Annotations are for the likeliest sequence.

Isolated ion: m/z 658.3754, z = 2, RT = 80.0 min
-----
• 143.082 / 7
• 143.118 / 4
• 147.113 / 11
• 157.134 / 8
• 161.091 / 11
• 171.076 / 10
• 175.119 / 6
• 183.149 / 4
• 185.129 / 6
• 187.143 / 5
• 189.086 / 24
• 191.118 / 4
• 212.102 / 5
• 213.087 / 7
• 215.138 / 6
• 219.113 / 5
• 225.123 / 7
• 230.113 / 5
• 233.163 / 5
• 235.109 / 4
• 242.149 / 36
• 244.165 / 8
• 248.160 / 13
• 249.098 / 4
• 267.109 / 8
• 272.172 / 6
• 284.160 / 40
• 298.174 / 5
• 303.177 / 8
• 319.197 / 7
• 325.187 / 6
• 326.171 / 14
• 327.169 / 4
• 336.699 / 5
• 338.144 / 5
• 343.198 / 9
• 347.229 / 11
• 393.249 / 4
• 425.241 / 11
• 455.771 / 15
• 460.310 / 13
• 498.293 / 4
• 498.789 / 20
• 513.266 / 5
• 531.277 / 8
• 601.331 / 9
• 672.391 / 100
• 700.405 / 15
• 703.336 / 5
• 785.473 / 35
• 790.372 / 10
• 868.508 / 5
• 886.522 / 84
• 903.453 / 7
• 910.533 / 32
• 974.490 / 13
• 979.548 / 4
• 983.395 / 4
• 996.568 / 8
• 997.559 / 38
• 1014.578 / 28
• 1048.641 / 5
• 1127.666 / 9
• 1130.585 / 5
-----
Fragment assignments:
  147.113 y1
  248.160 y2
  347.229 y3
  460.310 y4
  672.391 y6
  336.699 y6(2+)
  785.473 y7
  886.522 y8
  1014.578 y9
  1127.666 y10
  189.086 b2
  531.277 b5
  868.508 y8-H2O
  996.568 y9-H2O
  997.559 y9-NH3
  498.789 y9-H2O(2+)
  171.076 b2-H2O
  284.160 b3-H2O
  513.266 b5-H2O
  161.091 a2
  187.143 TL-CO internal
  212.102 QT-H2O internal
  213.087 PD internal
  215.138 TL internal
  230.113 QT internal
  242.149 LQ internal
  325.187 TLQ-H2O internal
  326.171 LPD internal
  343.198 TLQ internal
  425.241 PDIV internal
Peptide call: STLQTLPDIVTK - 0.99
Modified residues: none; Calculated mass: 1314.7395 Da; Intensity explained: 70%; Backbone bonds with an ion: 9 of 11

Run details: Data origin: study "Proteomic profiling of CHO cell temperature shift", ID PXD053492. This one is from Cricetulus griseus. The sample: strain: CHO-K1 (monoclonal antibody producing); material: cells; medium: SFM-II; treatment: 37 °C (no shift). Protein digestion was performed with trypsin. Measured on Orbitrap Eclipse (HCD).